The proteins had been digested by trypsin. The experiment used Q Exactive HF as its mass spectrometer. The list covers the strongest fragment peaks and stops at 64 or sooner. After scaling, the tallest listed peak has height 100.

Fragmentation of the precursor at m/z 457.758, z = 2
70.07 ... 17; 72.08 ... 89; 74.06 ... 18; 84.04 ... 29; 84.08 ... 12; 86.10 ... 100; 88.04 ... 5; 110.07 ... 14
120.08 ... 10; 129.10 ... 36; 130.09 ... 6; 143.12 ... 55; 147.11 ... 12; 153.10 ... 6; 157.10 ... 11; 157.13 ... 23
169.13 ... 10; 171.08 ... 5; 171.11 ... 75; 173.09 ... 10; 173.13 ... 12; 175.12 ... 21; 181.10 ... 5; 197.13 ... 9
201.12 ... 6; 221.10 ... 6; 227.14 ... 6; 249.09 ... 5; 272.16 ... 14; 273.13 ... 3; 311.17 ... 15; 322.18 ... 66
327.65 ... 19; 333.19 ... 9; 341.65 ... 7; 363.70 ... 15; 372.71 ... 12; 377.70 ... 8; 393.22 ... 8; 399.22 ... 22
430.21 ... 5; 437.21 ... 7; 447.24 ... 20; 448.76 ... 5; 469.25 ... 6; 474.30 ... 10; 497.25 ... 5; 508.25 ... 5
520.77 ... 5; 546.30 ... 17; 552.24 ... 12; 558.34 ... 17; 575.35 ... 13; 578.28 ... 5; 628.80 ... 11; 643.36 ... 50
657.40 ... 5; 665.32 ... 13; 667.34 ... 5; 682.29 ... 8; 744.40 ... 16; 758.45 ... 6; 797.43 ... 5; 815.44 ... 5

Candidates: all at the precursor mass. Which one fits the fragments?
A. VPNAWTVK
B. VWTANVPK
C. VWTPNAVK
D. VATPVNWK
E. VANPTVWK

VATPVNWK, listed as D. Number of matched b and y ions: 4 for A, 2 for B, 2 for C, 11 for D and 6 for E.

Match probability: 0.99
Matched peaks: 147.11 y1, 333.19 y2, 447.24 y3, 546.30 y4, 643.36 y5, 322.18 y5(2+), 744.40 y6, 372.71 y6(2+), 815.44 y7, 171.11 b2, 272.16 b3, 129.10 y1-H2O, 130.09 y1-NH3, 430.21 y3-NH3, 363.70 y6-H2O(2+), 797.43 y7-H2O, 399.22 y7-H2O(2+), 153.10 b2-H2O, 143.12 a2, 169.13 internal-PV-CO, 173.09 internal-AT, 197.13 internal-PV, 311.17 internal-PVN, 497.25 internal-PVNW, 70.07 P immonium, 72.08 V immonium, 74.06 T immonium, 84.08 K-NH3 immonium